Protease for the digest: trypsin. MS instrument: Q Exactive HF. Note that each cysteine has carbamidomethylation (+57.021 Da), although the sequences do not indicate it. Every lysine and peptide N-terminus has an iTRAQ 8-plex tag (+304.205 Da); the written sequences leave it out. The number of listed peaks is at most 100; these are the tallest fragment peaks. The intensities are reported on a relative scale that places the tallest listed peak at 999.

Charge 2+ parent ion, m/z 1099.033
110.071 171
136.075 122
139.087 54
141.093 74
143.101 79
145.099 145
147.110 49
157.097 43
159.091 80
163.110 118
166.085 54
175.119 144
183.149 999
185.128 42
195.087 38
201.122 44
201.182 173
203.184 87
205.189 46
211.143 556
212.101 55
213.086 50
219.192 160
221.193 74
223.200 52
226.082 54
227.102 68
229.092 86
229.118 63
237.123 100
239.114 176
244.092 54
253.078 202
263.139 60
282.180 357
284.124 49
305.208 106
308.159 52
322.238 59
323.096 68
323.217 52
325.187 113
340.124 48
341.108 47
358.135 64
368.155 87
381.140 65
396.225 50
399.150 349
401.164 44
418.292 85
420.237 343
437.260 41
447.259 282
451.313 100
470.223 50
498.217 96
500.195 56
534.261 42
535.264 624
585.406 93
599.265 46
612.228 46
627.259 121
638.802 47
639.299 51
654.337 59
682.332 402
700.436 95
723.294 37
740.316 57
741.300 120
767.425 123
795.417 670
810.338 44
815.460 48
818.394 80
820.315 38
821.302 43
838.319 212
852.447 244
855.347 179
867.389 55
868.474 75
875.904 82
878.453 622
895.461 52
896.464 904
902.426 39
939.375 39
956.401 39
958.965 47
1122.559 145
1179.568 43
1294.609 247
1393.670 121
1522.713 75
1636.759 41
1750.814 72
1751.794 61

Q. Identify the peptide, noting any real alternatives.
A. DDFLTPEGDVENNPIAF (0.99)

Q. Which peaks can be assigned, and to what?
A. 166.085 -> y(1), 237.123 -> y(2), 282.180 -> PIA internal, 284.124 -> PEG internal, 325.187 -> NPI internal, 340.124 -> ENN-H2O internal, 358.135 -> ENN internal, 396.225 -> NPIA internal, 399.150 -> PEGD internal, 401.164 -> EGDV internal, 420.237 -> b(1), 447.259 -> y(4), 498.217 -> PEGDV internal, 535.264 -> b(2), 627.259 -> PEGDVE internal, 654.337 -> a(3), 682.332 -> b(3), 767.425 -> a(4), 795.417 -> b(4), 868.474 -> a(5), 878.453 -> b(5)-H2O, 896.464 -> b(5), 1122.559 -> b(7), 1294.609 -> b(9), 1393.670 -> b(10), 1522.713 -> b(11), 1636.759 -> b(12), 1750.814 -> b(13)

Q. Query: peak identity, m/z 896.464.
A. That's b(5) at m/z 896.464, in other words the first 5 residues (DDFLT), charge 1+.

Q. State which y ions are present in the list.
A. y1, y2 and y4.